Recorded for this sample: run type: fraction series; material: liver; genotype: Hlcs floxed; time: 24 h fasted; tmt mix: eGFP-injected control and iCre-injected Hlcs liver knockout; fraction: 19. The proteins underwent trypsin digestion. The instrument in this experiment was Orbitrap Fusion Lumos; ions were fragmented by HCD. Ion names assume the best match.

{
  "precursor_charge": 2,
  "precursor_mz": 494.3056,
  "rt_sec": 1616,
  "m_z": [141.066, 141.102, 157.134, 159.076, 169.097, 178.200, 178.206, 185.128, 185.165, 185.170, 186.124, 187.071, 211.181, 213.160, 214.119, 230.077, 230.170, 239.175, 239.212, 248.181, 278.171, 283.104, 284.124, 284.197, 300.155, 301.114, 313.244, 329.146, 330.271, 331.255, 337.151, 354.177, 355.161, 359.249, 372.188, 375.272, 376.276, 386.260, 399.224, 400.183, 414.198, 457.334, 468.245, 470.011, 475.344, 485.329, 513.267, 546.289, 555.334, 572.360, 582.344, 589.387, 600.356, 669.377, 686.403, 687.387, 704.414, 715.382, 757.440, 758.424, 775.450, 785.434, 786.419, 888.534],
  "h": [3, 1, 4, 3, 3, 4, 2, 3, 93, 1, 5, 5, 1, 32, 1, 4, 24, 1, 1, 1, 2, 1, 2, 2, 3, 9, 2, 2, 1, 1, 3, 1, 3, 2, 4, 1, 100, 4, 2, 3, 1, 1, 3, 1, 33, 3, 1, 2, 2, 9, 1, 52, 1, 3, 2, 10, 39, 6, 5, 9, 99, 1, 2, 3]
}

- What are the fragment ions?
  376.276 y1, 775.450 y5, 185.165 a2, 589.387 y3, 704.414 y4, 475.344 y2, 213.160 b2, 230.170 intact tag, 687.387 y4-NH3, 758.424 y5-NH3, 301.114 internal ADN, 572.360 y3-NH3, 187.071 internal AD, 757.440 y5-H2O, 186.124 internal NV-CO, 230.077 internal DN, 157.134 internal IA-CO, 185.128 internal IA, 300.155 internal IAD, 888.534 y6, 159.076 internal AD-CO, 400.183 internal ADNV, 284.197 b3, 686.403 y4-H2O, 329.146 internal DNV, 399.224 b4, 359.249 y1-NH3, 457.334 y2-H2O, 214.119 internal NV, 414.198 internal IADN, 513.267 b5

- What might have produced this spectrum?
  VIADNVK[TMT6plex] (very high)

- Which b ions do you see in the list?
  b2, b3, b4 and b5.

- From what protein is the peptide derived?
  Triosephosphate isomerase (Tpi1, P17751), residues 150 to 156.

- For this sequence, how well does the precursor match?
  Calculation gives m/z 494.3054, hence an error of +0.3 ppm.